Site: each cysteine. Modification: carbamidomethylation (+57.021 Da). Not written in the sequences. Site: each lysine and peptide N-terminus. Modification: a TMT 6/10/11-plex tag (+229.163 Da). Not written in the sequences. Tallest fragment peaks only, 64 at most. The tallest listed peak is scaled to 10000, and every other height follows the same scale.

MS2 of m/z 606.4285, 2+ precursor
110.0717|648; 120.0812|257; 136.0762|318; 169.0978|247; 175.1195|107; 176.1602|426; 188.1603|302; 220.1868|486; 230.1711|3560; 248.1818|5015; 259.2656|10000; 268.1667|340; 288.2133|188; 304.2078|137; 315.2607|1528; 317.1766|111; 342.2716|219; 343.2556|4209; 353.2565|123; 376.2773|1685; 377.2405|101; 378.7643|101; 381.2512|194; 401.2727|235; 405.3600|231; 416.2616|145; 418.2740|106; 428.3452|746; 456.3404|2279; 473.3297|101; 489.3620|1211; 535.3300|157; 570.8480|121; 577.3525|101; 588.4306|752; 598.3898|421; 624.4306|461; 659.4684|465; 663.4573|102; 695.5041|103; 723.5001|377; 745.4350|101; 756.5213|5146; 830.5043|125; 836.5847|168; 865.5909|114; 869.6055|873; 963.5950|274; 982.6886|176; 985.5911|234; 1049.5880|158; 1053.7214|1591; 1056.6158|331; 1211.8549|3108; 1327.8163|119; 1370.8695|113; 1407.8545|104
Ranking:
1. LIPAVLK (prob. 99%)
Molecular formula: C53[13C]8H108N10[15N]2O12; Precursor mass error: +0.5 ppm; Share of listed intensity explained: 53%; Cleavages seen: 6 of 6; Source protein: DEAD-box ATP-dependent RNA helicase CshB (cshB, P54475); Location: 34-40; Species: Bacillus subtilis; Residues the ladder does not order: none
Fragment assignments: y1 (376.2773), y2 (489.3620), y3 (588.4306), y4 (659.4684), y5 (756.5213), y5 2+ (378.7643), y6 (869.6055), b1 (343.2556), b2 (456.3404), b4 (624.4306), b5 (723.5001), b6 (836.5847), a1 (315.2607), a2 (428.3452), a5 (695.5041), precursor (1211.8549), internal PAV (268.1667), internal IPAV (381.2512), cleaved tag (230.1711)

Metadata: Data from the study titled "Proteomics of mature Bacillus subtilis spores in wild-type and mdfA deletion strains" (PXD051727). Material from Bacillus subtilis PY79 was analysed. Conditions of this sample: strain: PY79; material: mature spores; extract: high pH reversed-phase peptide fraction; fraction: 8. Proteolysis: trypsin. Spectra from Orbitrap Fusion.